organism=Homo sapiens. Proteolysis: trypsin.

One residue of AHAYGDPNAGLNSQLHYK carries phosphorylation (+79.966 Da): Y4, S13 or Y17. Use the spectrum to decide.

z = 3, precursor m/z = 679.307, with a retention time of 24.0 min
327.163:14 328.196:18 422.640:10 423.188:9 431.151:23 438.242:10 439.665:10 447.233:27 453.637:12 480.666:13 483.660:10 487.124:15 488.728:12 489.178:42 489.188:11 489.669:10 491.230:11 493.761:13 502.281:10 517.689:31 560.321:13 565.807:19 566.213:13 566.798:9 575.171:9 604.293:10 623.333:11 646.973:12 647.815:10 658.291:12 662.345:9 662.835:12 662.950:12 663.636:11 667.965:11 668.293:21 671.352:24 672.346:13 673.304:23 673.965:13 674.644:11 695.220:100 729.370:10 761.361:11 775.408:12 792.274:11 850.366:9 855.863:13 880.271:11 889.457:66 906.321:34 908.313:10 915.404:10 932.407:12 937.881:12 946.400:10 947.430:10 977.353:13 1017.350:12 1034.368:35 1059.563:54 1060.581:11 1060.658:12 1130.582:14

The modification is located at Y4, i.e. AHAY[Phospho]GDPNAGLNSQLHYK. b6 at 695.220, y7 at 889.457 and y9 at 1059.563 will fit Y4 but will not fit S13. Agreement with b6 at 695.220, y7 at 889.457 and y9 at 1059.563 is found for Y4 but not for Y17.

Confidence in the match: secure
Assignments: 447.233 y3, 480.666 b9-NH3²⁺, 487.124 internal AY[Phospho]GD, 489.178 b9²⁺, 517.689 b10²⁺, 560.321 y4, 565.807 y10²⁺, 662.345 y12-H2O²⁺, 662.835 y12-NH3²⁺, 671.352 y12²⁺, 673.304 parent-H2O³⁺, 695.220 b6, 775.408 y6, 792.274 b7, 889.457 y7, 906.321 b8, 977.353 b9, 1017.350 b10-NH3, 1034.368 b10, 1059.563 y9, 1130.582 y10